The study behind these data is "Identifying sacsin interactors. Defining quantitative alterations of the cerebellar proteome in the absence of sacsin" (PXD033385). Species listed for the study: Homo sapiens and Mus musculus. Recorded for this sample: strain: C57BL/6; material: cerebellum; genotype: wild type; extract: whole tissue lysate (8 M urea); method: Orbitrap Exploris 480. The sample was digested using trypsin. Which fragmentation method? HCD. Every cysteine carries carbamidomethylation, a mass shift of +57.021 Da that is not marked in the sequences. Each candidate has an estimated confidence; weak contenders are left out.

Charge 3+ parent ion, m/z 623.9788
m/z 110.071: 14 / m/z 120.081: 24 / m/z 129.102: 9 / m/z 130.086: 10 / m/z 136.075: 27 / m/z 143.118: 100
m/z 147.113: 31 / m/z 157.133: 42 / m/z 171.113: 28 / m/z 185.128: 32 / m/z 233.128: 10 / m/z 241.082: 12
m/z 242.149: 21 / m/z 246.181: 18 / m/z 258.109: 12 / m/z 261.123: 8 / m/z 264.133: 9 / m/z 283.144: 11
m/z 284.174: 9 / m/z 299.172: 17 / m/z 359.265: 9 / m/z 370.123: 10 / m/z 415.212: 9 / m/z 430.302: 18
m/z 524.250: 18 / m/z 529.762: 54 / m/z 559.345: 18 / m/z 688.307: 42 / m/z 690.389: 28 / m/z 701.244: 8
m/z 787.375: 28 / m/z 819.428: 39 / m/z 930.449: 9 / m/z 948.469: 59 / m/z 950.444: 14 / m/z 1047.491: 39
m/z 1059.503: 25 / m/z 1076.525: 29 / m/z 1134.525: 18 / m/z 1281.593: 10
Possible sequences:
1. ALIQYFSPYVSADMHK, 0.99
PTMs: none
Calculated monoisotopic mass: 1868.9131 Da
Intensity explained: 41%
Precursor neutral mass: 1868.915 Da
Stretches of unproven order: A1-L2, I3-Y5, S11-D13
Fragment matches: immonium H (110.071); immonium F (120.081); y1-H2O (129.102); y1-NH3 (130.086); immonium Y (136.075); y1 (147.113); a2 (157.133); b2 (185.128); y2 (284.174); y3 (415.212); y9 2+ (524.250); y6 (688.307); y7 (787.375); y8 (950.444); y9 (1047.491); y10 (1134.525); y11 (1281.593)